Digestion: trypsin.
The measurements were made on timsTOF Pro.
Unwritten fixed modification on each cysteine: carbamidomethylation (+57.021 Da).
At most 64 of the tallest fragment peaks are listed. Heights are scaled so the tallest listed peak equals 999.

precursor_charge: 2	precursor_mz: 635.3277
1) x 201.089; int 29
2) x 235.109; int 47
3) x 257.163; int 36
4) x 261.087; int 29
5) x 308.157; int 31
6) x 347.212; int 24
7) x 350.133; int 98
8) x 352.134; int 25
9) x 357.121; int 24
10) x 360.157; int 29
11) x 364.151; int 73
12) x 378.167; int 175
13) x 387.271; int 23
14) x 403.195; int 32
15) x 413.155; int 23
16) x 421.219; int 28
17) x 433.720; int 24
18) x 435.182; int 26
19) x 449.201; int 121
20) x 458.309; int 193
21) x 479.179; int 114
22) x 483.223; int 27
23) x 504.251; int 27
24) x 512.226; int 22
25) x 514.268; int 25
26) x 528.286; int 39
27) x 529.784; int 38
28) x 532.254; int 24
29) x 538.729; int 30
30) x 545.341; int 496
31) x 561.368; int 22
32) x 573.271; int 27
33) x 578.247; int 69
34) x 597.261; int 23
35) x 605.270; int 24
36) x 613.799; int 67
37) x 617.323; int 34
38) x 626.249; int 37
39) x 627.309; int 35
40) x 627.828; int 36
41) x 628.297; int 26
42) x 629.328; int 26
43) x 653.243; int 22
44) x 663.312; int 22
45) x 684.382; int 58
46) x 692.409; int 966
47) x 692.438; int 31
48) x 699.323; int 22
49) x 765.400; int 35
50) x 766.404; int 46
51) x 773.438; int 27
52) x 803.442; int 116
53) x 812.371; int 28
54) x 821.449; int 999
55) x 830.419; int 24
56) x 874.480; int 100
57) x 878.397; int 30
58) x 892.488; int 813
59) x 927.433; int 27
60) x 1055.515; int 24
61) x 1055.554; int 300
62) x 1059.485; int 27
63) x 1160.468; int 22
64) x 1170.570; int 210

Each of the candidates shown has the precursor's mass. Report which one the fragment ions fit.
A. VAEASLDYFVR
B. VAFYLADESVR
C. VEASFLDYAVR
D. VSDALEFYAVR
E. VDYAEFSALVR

VDYAEFSALVR, candidate E. How many b and y ions does each candidate match? 1 for A, 1 for B, 1 for C, 1 for D and 12 for E.

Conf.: 0.99
Assigned peaks:
mz,ion
235.109,int. YA
257.163,y(2)-NH3
350.133,int. DYA
360.157,b(3)-H2O
364.151,int. YAE
378.167,b(3)
387.271,y(3)
449.201,b(4)
458.309,y(4)
479.179,int. DYAE
528.286,y(9)^2+
545.341,y(5)
578.247,b(5)
692.409,y(6)
803.442,y(7)-H2O
821.449,y(7)
874.480,y(8)-H2O
892.488,y(8)
1055.554,y(9)
1170.570,y(10)